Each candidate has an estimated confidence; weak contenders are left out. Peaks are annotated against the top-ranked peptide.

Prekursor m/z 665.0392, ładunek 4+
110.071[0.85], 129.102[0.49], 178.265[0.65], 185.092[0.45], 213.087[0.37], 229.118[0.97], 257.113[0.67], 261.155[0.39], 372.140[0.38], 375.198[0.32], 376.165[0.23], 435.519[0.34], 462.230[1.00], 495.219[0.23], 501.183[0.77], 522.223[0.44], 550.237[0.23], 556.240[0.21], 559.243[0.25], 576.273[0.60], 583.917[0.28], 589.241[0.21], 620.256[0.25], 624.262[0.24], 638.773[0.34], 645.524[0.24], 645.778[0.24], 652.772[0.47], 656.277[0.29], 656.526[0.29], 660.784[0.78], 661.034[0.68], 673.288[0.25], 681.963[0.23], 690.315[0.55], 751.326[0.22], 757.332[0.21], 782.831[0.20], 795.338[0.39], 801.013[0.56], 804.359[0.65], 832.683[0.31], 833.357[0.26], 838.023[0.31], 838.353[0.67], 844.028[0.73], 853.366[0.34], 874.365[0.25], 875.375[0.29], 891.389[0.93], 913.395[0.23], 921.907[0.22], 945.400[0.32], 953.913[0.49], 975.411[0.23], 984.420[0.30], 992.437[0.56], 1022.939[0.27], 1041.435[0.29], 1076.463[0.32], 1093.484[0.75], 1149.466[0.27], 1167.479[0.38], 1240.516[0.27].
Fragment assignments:
110.071 → H immonium
129.102 → y1-H2O
229.118 → a2
257.113 → b2
261.155 → y2
372.140 → b3
375.198 → y3
376.165 → b6²⁺
435.519 → b11³⁺
462.230 → y4
495.219 → internal DEIH
501.183 → b4
522.223 → b13³⁺
559.243 → y5-NH3
576.273 → y5
652.772 → b11²⁺
660.784 → precursor-NH3⁴⁺
661.034 → precursor-NH3⁴⁺ M+1
673.288 → y6-NH3
681.963 → y18³⁺
690.315 → y6
751.326 → b6
782.831 → b13²⁺
801.013 → y21³⁺
804.359 → y7
833.357 → b14²⁺
844.028 → y22³⁺
874.365 → y8-NH3
891.389 → y8
921.907 → y17-CH4SO²⁺
945.400 → y17-NH3²⁺
953.913 → y17²⁺
975.411 → y9-NH3
984.420 → b17²⁺
992.437 → y9
1041.435 → b18²⁺
1076.463 → y10-NH3
1093.484 → y10
1149.466 → b10-H2O
1167.479 → b10
1240.516 → y11
Best candidate: (+26.02)-TEDEIHEDTAHLM(+15.99)TTSNNNSNNK, 85%
Monoisotopic mass: 2656.1307 Da
Precursor mass error: -1.1 ppm
Share of listed intensity explained: 72%

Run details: The sample comes from Saccharomyces cerevisiae. Sample conditions: material: recombinant Sgo1 (350-590) with Ycg1 (6-932, delta 499-555)-Brn1 (384-529); treatment: BS3 crosslinking; extract: gel band, trypsin digest. Proteins were digested with trypsin. Data were collected on Orbitrap Fusion Lumos.